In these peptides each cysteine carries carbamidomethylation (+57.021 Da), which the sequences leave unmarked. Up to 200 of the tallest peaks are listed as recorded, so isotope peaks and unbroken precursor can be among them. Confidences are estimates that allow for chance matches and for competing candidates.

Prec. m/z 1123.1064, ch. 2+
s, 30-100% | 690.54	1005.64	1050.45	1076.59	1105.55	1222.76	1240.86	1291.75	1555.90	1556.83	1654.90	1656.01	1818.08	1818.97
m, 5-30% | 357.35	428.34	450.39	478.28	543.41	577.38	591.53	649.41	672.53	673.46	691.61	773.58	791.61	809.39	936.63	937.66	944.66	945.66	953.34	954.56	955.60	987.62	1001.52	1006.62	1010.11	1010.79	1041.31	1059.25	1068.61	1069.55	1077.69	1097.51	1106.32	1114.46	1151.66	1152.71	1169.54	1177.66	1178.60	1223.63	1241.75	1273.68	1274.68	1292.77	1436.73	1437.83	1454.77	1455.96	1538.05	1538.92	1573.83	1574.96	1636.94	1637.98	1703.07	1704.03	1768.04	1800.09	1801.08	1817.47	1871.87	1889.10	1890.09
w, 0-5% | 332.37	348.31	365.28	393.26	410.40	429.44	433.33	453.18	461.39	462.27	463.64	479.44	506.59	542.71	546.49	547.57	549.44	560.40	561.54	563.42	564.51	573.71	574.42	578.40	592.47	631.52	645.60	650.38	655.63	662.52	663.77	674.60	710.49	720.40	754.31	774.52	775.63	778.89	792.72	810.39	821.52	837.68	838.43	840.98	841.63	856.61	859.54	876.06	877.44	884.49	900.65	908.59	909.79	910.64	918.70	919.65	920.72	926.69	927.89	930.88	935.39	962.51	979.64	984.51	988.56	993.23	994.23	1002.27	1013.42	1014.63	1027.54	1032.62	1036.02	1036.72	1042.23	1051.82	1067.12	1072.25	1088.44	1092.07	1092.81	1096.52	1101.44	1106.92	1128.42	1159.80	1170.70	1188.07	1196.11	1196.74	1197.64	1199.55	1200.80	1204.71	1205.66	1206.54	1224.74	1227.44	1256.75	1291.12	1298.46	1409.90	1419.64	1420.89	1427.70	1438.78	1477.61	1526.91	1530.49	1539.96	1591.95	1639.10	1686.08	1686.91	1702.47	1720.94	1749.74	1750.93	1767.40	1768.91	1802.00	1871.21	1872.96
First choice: ILNHLVTYNTAPVHEDAPLK
Conf.: 0.99
Modifications: none
Molecular formula: C102H161N27O30
Mass error: +3.6 ppm
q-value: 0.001
Order not fixed by the main ion series: I1-N3, P18-K20
Peak labels: y3 at 357.35, y4-H2O at 410.40, y4 at 428.34, y4 13C at 429.44, a4 at 450.39, b4-NH3 at 461.39, b4-NH3 13C at 462.27, b4 at 478.28, b4 13C at 479.44, y5 at 543.41, a5 at 563.42, b5-NH3 at 574.42, b5 at 591.53, b5 13C at 592.47, a6 at 662.52, y6 or b6-H2O at 672.53, b6 at 690.54, b6 13C at 691.61, b7-H2O at 773.58, b7 at 791.61, b7 13C at 792.72, y7 at 809.39, y7 13C at 810.39, y8 at 908.59, a8 at 926.69, b8-H2O at 936.63, y17²⁺ at 953.34, b8 at 954.56, b8 13C at 955.60, y9-H2O at 987.62, y9 at 1005.64, y9 13C at 1006.62, b19²⁺ or b9-H2O at 1050.45, b9 at 1068.61, b9 13C at 1069.55, y10 at 1076.59, y10 13C at 1077.69, p-H2O²⁺ at 1114.46, b10-H2O at 1151.66, y11-H2O at 1159.80, b10 at 1169.54, b10 13C at 1170.70, y11 at 1177.66, y11 13C at 1178.60, b11-H2O at 1222.76, b11-H2O 13C at 1223.63, b11 at 1240.86, b11 13C at 1241.75, y12-H2O at 1273.68, y12 at 1291.75, y12 13C at 1292.77, b13 or y13-H2O at 1436.73, y13 at 1454.77, y13 13C at 1455.96, y14-NH3 at 1538.92, y14-NH3 13C at 1539.96, y14 at 1555.90, y14 13C at 1556.83, b14 at 1573.83, b14 13C at 1574.96, y15-H2O at 1636.94, y15-H2O 13C at 1637.98, y15 at 1654.90, y15 13C at 1656.01, b15 at 1703.07, b15 13C at 1704.03, y16-NH3 at 1750.93, y16 at 1768.04, y16 13C at 1768.91, b16-H2O at 1800.09, b16-NH3 at 1801.08, b16-NH3 13C at 1802.00, b16 at 1818.08, b16 13C at 1818.97, b17 at 1889.10, b17 13C at 1890.09

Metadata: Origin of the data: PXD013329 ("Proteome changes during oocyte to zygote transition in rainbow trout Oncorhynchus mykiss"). organism=Oncorhynchus mykiss. Eggs bead-pulverized in 1% SDS; 100 µg protein run briefly into SDS-PAGE, lanes cut, reduced, alkylated, trypsin in-gel digested; nanoLC C18 60 min gradient, Orbitrap top-4 data-dependent acquisition. Recorded for this sample: material: egg; extract: 1% SDS lysate, in-gel trypsin digest. Digestion enzyme: trypsin. Fragment spectra were generated by CID and measured on LTQ Orbitrap Elite. The fragment scans are low resolution (about ±0.5 m/z).